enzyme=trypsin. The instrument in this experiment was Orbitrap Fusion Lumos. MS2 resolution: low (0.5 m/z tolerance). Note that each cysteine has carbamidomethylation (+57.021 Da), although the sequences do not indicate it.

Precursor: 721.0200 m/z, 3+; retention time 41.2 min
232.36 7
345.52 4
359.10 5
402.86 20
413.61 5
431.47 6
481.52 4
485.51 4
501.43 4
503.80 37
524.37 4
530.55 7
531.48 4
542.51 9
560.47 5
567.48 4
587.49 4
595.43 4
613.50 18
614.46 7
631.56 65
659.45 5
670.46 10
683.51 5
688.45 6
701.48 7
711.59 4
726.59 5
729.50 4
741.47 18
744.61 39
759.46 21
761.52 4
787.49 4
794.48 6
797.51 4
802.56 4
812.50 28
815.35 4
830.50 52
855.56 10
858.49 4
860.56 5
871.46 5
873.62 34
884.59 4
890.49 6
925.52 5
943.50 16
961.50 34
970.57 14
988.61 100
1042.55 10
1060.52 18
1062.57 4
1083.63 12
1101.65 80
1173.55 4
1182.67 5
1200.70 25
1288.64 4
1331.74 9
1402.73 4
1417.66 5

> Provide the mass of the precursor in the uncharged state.
2160.038 Da, from (m/z − 1.00728) × 3.

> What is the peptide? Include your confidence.
1. EATEEAGAAMVLDEIQTGLGR (99%)

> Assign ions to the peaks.
y(2) at 232.36, y(3) at 345.52, b(4) at 431.47, b(10)++ at 481.52, y(5)-H2O at 485.51, y(10)-H2O++ or b(5)-H2O at 542.51, b(5) at 560.47, b(12)++ at 587.49, y(6)-H2O or b(6)-H2O at 613.50, y(6) at 631.56, b(7)-H2O at 670.46, b(7) at 688.45, y(7)-H2O at 726.59, b(8)-H2O at 741.47, y(7) at 744.61, b(8) at 759.46, b(9)-H2O at 812.50, b(9) at 830.50, y(8)-H2O at 855.56, y(8) at 873.62, b(10)-H2O at 943.50, b(10) at 961.50, y(9)-H2O at 970.57, y(9) at 988.61, b(11)-H2O at 1042.55, b(11) at 1060.52, y(10)-H2O at 1083.63, y(10) at 1101.65, b(12) at 1173.55, y(11) at 1200.70, b(13) at 1288.64, y(12) at 1331.74, y(13) at 1402.73, b(14) at 1417.66

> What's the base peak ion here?
m/z 988.61 is identified as y(9), representing the last 9 residues (DEIQTGLGR), charge 1+.

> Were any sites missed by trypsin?
No site was missed.

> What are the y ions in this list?
y2, y3, y6, y7, y8, y9, y10, y11, y12 and y13.

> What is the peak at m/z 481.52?
Peak m/z 481.52 -> b(10)++: the first 10 residues (EATEEAGAAM), charge 2+.